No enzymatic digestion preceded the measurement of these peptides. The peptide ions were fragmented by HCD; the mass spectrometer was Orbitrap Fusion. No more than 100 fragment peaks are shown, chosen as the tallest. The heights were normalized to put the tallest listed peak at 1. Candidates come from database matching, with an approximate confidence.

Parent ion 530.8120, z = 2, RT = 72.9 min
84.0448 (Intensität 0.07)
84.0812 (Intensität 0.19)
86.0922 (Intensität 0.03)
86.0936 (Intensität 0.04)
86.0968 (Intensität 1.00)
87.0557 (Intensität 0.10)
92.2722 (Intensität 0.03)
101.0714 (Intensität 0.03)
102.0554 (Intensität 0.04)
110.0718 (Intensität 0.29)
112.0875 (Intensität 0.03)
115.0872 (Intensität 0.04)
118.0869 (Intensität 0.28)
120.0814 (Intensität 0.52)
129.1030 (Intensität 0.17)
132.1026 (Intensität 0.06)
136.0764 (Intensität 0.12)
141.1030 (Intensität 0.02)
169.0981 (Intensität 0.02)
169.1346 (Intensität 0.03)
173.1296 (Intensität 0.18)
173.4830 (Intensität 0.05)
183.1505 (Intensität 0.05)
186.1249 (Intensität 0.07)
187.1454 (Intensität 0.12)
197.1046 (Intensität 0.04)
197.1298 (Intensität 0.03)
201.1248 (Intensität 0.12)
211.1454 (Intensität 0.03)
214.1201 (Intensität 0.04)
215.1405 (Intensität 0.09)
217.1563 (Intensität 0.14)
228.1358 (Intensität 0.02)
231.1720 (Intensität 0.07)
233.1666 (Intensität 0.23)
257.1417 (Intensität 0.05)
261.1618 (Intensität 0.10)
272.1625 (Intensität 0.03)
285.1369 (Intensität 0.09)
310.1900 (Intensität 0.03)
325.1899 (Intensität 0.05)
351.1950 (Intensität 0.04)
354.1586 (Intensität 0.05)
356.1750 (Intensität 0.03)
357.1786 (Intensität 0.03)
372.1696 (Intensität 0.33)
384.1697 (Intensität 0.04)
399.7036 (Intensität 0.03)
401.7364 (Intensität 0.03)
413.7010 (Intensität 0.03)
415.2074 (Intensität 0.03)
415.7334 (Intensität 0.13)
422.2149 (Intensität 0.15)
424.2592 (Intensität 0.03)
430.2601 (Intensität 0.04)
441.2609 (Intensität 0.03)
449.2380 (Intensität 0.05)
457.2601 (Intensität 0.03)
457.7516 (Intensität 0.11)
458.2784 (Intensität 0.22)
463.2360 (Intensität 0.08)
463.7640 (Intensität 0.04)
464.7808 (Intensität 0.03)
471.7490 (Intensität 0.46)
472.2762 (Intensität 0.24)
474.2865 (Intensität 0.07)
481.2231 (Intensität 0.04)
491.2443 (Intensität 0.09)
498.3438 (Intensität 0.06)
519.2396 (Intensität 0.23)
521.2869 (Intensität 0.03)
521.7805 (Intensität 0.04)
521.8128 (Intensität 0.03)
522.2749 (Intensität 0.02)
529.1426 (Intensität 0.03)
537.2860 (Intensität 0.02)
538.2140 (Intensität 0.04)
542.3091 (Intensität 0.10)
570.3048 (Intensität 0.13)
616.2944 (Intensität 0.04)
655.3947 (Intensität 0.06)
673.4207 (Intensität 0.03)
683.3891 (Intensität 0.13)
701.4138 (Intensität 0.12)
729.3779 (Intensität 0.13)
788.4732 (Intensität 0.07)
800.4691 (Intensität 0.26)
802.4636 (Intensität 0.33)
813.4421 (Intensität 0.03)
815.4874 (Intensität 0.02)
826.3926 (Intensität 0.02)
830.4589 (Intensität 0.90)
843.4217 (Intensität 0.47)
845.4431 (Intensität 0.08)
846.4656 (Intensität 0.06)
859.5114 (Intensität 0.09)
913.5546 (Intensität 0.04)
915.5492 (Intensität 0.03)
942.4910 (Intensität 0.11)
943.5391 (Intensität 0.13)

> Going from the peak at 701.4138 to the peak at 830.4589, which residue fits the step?
Measured gap 129.0451 versus residue mass 129.0426: a match to glutamate (E).

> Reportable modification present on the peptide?
None to report.

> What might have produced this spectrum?
FLGRINEIV (prob. 99%)

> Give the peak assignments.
{"118.0869": "y(1)", "231.1720": "y(2)", "800.4691": "y(7)", "913.5546": "y(8)", "261.1618": "b(2)", "474.2865": "b(4)", "701.4138": "b(6)", "830.4589": "b(7)", "415.7334": "b(7)^2+", "943.5391": "b(8)", "472.2762": "b(8)^2+", "457.2601": "b(4)-17", "463.7640": "b(8)-17^2+", "233.1666": "a(2)", "673.4207": "a(6)", "802.4636": "a(7)", "915.5492": "a(8)", "521.8128": "precursor-18^2+", "228.1358": "int(IN)", "357.1786": "int(INE)", "441.2609": "int(GRIN)", "84.0448": "imm E-18", "86.0968": "imm L/I", "87.0557": "imm N", "102.0554": "imm E", "112.0875": "imm R-17", "120.0814": "imm F"}